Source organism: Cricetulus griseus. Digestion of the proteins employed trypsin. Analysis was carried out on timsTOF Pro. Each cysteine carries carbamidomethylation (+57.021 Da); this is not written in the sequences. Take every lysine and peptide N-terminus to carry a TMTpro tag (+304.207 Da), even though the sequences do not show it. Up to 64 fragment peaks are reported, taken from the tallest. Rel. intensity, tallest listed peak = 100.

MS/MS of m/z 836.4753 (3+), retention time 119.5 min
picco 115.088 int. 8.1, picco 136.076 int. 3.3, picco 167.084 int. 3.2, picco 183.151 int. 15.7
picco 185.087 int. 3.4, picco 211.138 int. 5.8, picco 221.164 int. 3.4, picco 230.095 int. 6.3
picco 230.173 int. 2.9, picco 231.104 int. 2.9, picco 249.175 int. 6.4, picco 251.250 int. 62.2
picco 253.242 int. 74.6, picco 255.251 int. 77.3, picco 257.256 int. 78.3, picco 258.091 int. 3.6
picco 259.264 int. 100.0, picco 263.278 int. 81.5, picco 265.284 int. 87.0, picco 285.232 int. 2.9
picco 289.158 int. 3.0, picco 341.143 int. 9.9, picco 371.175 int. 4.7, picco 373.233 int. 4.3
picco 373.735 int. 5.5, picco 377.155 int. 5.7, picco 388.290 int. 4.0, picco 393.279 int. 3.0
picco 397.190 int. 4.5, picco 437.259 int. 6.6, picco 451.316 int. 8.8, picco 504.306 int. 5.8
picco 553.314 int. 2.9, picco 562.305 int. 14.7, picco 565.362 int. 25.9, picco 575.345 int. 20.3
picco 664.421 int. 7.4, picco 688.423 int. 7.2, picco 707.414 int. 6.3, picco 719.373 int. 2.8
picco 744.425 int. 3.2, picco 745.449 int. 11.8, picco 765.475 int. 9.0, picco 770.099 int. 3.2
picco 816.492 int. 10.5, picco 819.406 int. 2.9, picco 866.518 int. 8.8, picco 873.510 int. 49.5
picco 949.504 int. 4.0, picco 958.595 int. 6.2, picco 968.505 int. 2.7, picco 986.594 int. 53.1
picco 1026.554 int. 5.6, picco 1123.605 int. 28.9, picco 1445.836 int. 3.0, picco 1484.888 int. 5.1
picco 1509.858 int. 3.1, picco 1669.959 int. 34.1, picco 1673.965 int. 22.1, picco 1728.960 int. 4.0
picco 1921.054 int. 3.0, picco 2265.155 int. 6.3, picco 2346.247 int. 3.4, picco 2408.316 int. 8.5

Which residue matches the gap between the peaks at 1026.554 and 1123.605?
The residue mass of proline (P) is 97.053, which matches the gap of 97.051.

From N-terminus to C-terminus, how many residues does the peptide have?
It contains 19 residues.

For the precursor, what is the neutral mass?
2506.404 Da, calculated as (m/z − 1.00728) × 3.

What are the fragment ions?
451.32 is y1 | 565.36 is y2 | 664.42 is y3 | 765.48 is y4 | 866.52 is y5 | 1026.55 is y6 | 1123.61 is y7 | 562.31 is y7++ | 504.31 is b2 | 575.35 is b3 | 688.42 is b4 | 745.45 is b5 | 816.49 is b6 | 873.51 is b7 | 986.59 is b8 | 958.60 is a8

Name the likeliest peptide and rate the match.
QAALGAGLPISTPCTTVNK
Reliability: 0.99

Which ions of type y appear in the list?
y1, y2, y3, y4, y5, y6 and y7.

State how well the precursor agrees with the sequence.
From the calculated m/z, 836.4764, an error of -1.3 ppm follows.

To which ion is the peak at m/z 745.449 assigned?
The ion observed at m/z 745.449 is b5. It represents the first 5 residues (QAALG), charge 1+.

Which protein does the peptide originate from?
Acetyl-CoA acetyltransferase, mitochondrial (Acat1, G3I0C8), residues 103 to 121 (other genes whose proteins hold it: 1).